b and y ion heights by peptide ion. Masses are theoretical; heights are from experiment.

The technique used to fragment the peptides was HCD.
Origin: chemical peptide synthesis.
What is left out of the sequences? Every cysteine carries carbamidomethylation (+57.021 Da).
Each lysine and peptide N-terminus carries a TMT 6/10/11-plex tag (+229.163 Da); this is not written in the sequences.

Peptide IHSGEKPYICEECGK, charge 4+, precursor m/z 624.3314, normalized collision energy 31
217.152 20 y2++
240.660 40 b2++
284.176 40 b3++
297.168 260 y3++
312.687 30 b4++
343.254 80 b1+
361.689 20 y4++
370.894 230 b6+++
376.276 170 y1+
377.208 80 b5++
403.245 150 b7+++
433.297 999 y2+
457.599 589 b8+++
480.313 100 b2+
495.294 330 b9+++
506.225 70 y6++
548.638 200 b10+++
555.837 949 b6++
567.345 20 b3+
591.652 250 b11+++
593.328 959 y3+
604.364 30 b7++
634.666 230 b12+++
685.895 500 b8++
688.009 30 b13+++
692.826 30 y9++
722.370 380 y4+
742.437 679 b9++
753.409 70 b5+
822.453 180 b10++
851.413 190 y5+
871.455 10 y10++
886.974 230 b11++
951.495 250 b12++
1011.444 140 y6+
1124.528 20 y7+
1384.644 10 y9+

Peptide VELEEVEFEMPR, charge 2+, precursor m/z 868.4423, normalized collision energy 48
175.119 640 y1+
272.172 539 y2+
329.239 606 b1+
403.212 393 y3+
458.281 999 b2+
532.255 56 y4+
571.365 393 b3+
679.323 157 y5+
700.408 573 b4+
808.366 34 y6+
829.450 763 b5+
907.434 56 y7+
928.519 168 b6+
1036.477 34 y8+
1057.562 146 b7+
1165.519 11 y9+
1204.630 11 b8+
1278.604 22 y10+

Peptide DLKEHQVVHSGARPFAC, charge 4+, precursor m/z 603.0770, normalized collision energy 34
179.048 470 y1+
250.086 50 y2+
345.197 480 b1+
361.218 130 b5+++
403.905 939 b6+++
408.273 30 b3++
436.927 290 b7+++
458.281 390 b2+
469.950 70 b8+++
472.794 370 b4++
494.207 80 y4+
501.732 250 y9++
515.636 60 b9+++
541.324 999 b5++
544.647 40 b10+++
605.353 919 b6++
639.367 30 b13+++
651.342 20 y15+++
654.887 549 b7++
704.422 280 b8++
720.741 20 b15+++
744.420 40 b16+++
772.951 20 b9++
778.366 210 y7+
865.398 490 y8+
1002.457 340 y9+
1101.526 100 y10+
1200.594 20 y11+

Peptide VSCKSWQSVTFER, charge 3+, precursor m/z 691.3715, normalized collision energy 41
175.119 999 y1+
226.119 50 y3++
304.162 90 y2+
329.239 360 b1+
416.271 130 b2+
451.230 110 y3+
467.283 180 b4++
510.799 350 b5++
552.278 160 y4+
570.278 10 y9++
576.301 90 b3+
603.839 250 b6++
651.346 90 y5+
667.868 340 b7++
711.384 330 b8++
738.378 230 y6+
748.907 30 y10++
760.918 80 b9++
811.442 50 b10++
828.922 20 y11++
866.437 150 y7+
872.438 100 y12++
933.559 20 b4+
949.498 60 b12++
1020.591 30 b5+
1052.516 100 y8+
1139.548 120 y9+

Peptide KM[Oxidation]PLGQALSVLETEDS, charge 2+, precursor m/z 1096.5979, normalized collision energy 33
221.077 50 y2+
451.167 80 y4+
587.428 240 b1+
657.404 569 b8++
693.294 50 y6+
700.920 999 b9++
734.464 130 b2+
750.455 579 b10++
806.997 569 b11++
871.518 559 b12++
922.042 130 b13++
944.600 60 b4+
986.563 60 b14++
1044.077 120 b15++
1129.680 60 b6+
1200.718 80 b7+
1313.802 80 b8+
1400.834 70 b9+
1499.902 40 b10+

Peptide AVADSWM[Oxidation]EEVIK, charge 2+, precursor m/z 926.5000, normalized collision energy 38
301.207 749 b1+
376.276 939 y1+
400.276 549 b2+
471.313 260 b3+
489.360 460 y2+
586.340 999 b4+
588.428 270 y3+
673.372 320 b5+
717.471 170 y4+
846.513 130 y5+
859.451 180 b6+
993.549 20 y6+
1006.487 30 b7+
1264.572 30 b9+
1266.660 20 y8+
1363.640 20 b10+

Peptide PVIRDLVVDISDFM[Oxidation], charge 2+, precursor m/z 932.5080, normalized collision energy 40
166.053 420 y1+
313.122 170 y2+
426.291 100 b2+
511.832 120 b7++
539.375 80 b3+
561.366 80 b8++
618.879 999 b9++
675.421 50 b10++
718.937 40 b11++
776.451 280 b12++
810.503 70 b5+
923.588 40 b6+
1236.751 210 b9+
1551.894 40 b12+

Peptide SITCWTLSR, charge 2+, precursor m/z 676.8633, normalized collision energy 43
175.119 999 y1+
262.151 130 y2+
317.202 509 b1+
375.235 160 y3+
430.286 400 b2+
531.334 440 b3+
662.362 170 y5+
691.365 659 b4+
822.393 170 y6+
877.444 240 b5+
923.440 220 y7+
978.492 110 b6+
1178.608 110 b8+

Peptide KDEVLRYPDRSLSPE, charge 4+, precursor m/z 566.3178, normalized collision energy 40
148.060 40 y1+
245.113 999 y2+
294.218 40 b1++
332.145 80 y3+
351.731 450 b2++
400.589 280 b6+++
416.252 250 b3++
454.943 20 b7+++
465.787 200 b4++
487.294 10 b8+++
522.329 170 b5++
525.636 240 b9+++
532.256 10 y9++
577.670 30 b10+++
600.379 30 b6++
606.681 40 b11+++
610.307 10 y10++
644.375 40 b12+++
666.849 10 y11++
673.386 80 b13+++
688.362 130 y6+
716.383 80 y12++
780.904 110 y13++
787.951 40 b9++
838.418 20 y14++
866.001 30 b10++
900.442 120 y8+
909.517 10 b11++
1063.505 60 y9+

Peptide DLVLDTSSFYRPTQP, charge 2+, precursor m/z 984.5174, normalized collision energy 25
345.197 420 b1+
442.230 190 y4+
458.281 380 b2+
557.350 699 b3+
598.331 140 y5+
670.434 300 b4+
761.394 90 y6+
763.906 280 b11++
785.461 999 b5+
862.956 50 b13++
886.508 90 b6+
908.462 40 y7+
926.986 839 b14++
973.540 60 b7+
995.495 80 y8+
1060.572 50 b8+
1082.526 80 y9+
1183.574 509 y10+
1207.641 50 b9+
1298.601 150 y11+
1370.704 40 b10+
1411.685 180 y12+
1510.754 90 y13+
1623.858 50 b12+

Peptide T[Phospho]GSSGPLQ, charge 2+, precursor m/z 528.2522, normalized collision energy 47
147.076 999 y1+
260.160 60 y2+
411.184 170 b1+
468.206 60 b2+
555.238 60 b3+
642.270 50 b4+
699.291 360 b5+